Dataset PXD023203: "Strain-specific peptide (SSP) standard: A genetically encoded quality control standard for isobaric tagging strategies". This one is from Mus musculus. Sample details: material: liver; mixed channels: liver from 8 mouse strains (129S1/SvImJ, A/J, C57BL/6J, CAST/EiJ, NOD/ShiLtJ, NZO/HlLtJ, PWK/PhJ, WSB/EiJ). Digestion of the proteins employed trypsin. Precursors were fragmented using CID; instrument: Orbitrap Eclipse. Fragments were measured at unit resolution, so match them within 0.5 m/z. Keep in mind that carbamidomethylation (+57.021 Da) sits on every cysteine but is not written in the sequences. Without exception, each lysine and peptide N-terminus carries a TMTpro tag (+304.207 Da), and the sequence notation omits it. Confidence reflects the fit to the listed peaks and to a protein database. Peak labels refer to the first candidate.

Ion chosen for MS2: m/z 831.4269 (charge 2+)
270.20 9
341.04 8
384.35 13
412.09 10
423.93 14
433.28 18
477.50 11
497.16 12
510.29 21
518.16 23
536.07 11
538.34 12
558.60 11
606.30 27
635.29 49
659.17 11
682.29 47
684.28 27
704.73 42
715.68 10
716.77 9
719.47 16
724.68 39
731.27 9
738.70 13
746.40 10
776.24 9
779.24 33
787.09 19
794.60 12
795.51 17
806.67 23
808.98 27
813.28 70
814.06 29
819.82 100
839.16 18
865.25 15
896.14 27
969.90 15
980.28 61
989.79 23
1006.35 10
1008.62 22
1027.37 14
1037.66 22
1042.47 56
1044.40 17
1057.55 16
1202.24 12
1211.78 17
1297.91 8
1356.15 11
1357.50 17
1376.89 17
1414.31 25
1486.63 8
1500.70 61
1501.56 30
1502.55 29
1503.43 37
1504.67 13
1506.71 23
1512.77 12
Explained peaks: 433.28 b1 or y1-H2O | 538.34 y2 | 635.29 b3 | 682.29 y4 | 719.47 b4-NH3 | 865.25 b5 | 980.28 b6 | 1027.37 y7
Sequence: QSDTEDGSSK
Posterior probability: 98%
Modifications: only the fixed ones
Chemical formula: C55[13C]14H114N14[15N]4O28
Calculated mass: 1660.8401 Da
Explained intensity: 16%
Protein match: Protein phosphatase 1 regulatory subunit 12A (Ppp1r12a, Q9DBR7)
Position in protein: 869-878
Neutral mass: 1660.839 Da
Order not shown by the fragments: Q1-D3, T4-E5, G7-S8, S9-K10